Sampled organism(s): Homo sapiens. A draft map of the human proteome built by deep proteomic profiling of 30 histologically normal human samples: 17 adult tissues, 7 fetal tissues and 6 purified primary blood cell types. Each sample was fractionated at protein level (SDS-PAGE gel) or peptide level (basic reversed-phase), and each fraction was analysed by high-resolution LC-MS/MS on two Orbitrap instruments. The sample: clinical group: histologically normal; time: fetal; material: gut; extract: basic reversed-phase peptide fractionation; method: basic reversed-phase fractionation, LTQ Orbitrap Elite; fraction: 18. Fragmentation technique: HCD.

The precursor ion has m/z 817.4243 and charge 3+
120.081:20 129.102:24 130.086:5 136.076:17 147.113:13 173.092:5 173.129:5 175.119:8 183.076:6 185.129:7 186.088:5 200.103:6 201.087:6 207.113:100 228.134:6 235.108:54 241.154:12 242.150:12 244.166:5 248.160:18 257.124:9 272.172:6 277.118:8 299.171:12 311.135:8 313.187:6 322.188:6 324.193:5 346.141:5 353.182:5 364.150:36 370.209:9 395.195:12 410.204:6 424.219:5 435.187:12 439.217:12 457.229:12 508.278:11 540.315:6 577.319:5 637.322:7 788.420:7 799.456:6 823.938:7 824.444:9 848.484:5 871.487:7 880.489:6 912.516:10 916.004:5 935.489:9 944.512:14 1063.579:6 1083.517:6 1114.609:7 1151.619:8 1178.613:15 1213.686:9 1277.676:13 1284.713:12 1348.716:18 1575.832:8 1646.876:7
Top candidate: SFEAQGALANIAVDKANLEIM[Oxidation]TK 0.99
Monoisotopic mass: 2449.2523 Da; Precursor error: -0.5 ppm; Cleavages seen: 18 of 22; Species: Homo sapiens
Peak labels: 120.081 [imm F], 129.102 [y1-H2O], 130.086 [y1-NH3], 147.113 [y1], 173.092 [int(EA-CO)], 183.076 [int(EA-H2O)], 185.129 [int(AL)], 186.088 [int(QG)], 200.103 [int(AQ)], 201.087 [int(EA)], 207.113 [a2], 228.134 [int(NI)], 235.108 [b2], 242.150 [int(GAL)], 248.160 [y2], 257.124 [int(AQG)], 277.118 [int(FE)], 299.171 [int(LAN)], 313.187 [int(GALA)], 346.141 [b3-H2O], 364.150 [b3], 370.209 [int(QGAL)], 395.195 [y3], 424.219 [y7-NH3(2+)], 435.187 [b4], 508.278 [y4], 637.322 [y5], 788.420 [y14(2+)], 823.938 [y15(2+)], 824.444 [y15(2+) M+1], 848.484 [y16-CH4SO(2+)], 871.487 [y16-H2O(2+)], 880.489 [y16(2+)], 912.516 [y18-CH4SO(2+)], 916.004 [y17(2+)], 935.489 [y8], 944.512 [y18(2+)], 1063.579 [y9], 1114.609 [y10-CH4SO], 1178.613 [y10], 1277.676 [y11], 1284.713 [y12-CH4SO], 1348.716 [y12], 1575.832 [y14], 1646.876 [y15]